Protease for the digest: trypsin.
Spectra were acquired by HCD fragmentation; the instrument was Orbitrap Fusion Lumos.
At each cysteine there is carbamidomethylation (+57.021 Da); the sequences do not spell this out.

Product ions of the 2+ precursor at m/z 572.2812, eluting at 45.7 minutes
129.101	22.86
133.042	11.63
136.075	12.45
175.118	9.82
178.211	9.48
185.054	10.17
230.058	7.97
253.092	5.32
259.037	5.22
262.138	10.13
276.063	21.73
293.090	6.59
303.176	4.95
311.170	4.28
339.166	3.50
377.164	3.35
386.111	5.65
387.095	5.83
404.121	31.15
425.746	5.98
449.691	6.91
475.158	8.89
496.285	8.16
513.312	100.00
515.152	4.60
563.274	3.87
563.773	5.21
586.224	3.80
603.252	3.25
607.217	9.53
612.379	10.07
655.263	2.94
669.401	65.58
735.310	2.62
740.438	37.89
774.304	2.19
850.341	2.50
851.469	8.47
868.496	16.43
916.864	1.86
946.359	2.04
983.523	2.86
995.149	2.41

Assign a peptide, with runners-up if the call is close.
CDQAGVPLQR (high)

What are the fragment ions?
y1 175.12
y2 303.18
y4 513.31
y5 612.38
y6 669.40
y7 740.44
y8 868.50
y9 983.52
b2 276.06
b3 404.12
b4 475.16
y4-NH3 496.29
y8-NH3 851.47
b3-H2O 386.11
b3-NH3 387.10
b5-NH3 515.15
a1 133.04
precursor-H2O^2 563.27
precursor-H2O^2 iso1 563.77

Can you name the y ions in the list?
y1, y2, y4, y5, y6, y7, y8 and y9.

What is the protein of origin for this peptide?
Probable M18 family aminopeptidase 2 (apeB, I7FLC6), residues 351 to 360.